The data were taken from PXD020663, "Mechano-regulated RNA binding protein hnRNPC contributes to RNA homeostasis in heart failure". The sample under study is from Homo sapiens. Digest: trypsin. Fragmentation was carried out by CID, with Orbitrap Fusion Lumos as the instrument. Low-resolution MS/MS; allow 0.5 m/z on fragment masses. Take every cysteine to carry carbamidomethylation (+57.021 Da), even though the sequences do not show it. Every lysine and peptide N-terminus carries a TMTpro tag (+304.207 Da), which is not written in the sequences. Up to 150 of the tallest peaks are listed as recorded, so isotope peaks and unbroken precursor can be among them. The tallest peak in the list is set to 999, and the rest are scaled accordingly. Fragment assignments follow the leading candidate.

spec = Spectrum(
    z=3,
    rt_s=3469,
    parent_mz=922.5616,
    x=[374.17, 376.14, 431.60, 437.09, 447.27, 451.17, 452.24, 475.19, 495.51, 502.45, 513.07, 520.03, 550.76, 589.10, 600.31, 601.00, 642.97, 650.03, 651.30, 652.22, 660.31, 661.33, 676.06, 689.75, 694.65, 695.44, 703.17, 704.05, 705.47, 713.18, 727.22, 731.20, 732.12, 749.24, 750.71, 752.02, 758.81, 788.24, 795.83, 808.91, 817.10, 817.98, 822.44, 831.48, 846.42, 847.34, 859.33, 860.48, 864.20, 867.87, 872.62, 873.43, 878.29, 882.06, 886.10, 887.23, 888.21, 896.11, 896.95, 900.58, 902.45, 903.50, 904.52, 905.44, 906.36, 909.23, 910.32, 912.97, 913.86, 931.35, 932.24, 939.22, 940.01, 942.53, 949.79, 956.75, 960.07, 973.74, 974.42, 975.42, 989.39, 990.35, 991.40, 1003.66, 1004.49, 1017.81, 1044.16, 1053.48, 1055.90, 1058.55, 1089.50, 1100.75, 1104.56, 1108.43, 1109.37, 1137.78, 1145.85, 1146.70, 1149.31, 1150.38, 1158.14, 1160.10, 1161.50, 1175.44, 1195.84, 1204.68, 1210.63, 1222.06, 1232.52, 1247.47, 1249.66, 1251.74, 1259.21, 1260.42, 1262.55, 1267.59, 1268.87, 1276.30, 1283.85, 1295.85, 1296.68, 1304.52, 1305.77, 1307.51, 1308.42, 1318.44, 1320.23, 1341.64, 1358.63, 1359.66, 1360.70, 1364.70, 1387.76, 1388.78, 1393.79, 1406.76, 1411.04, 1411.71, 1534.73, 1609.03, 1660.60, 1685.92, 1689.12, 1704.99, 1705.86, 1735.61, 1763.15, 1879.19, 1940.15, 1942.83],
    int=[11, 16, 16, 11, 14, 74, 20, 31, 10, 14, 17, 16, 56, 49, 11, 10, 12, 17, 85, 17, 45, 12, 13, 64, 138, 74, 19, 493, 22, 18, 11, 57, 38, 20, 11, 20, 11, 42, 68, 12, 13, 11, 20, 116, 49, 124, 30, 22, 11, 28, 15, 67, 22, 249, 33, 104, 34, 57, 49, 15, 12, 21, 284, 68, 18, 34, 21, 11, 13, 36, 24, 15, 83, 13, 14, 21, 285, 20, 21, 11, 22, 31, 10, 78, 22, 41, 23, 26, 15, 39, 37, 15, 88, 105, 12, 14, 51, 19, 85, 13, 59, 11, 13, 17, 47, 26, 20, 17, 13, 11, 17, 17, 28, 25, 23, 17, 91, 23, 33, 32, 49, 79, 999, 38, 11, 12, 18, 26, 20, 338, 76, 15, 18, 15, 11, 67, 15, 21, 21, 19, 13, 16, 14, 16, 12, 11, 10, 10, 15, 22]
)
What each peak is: b9²⁺ = 704.05; y11 = 1359.66; b15²⁺ = 960.07; y6 = 904.52; b13²⁺ = 882.06; y5 = 847.34; b12²⁺ = 831.48; b18²⁺ = 1108.43; y8 = 1104.56; y3 = 651.30; b19-H2O²⁺ = 1149.31; y13²⁺ = 940.01; y7 = 1003.66; y11 isotope = 1360.70; y1 = 451.17; y6 isotope = 905.44; b11²⁺ = 795.83; b9 = 1406.76; b19²⁺ = 1158.14; b5 = 731.20; b3 = 589.10; b4 = 660.31; b6 = 788.24; b2 = 475.19; y16²⁺ = 1053.48; y11-H2O = 1341.64; y10 = 1262.55; y7 isotope = 1004.49; y14²⁺ = 989.39; b8 = 974.42; y1 isotope = 452.24; y3 isotope = 652.22; b4 isotope = 661.33; b8 isotope = 975.42
Suggested sequence: AVNAAGVSKPSATVGPVTVK
Reliability: almost certain
Intensity explained: 46%; Bond coverage: 17 of 19; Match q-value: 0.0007; Protein match: Titin (TTN, Q8WZ42); Position in protein: 17020-17039; Species: Homo sapiens; Observed mass: 2764.663 Da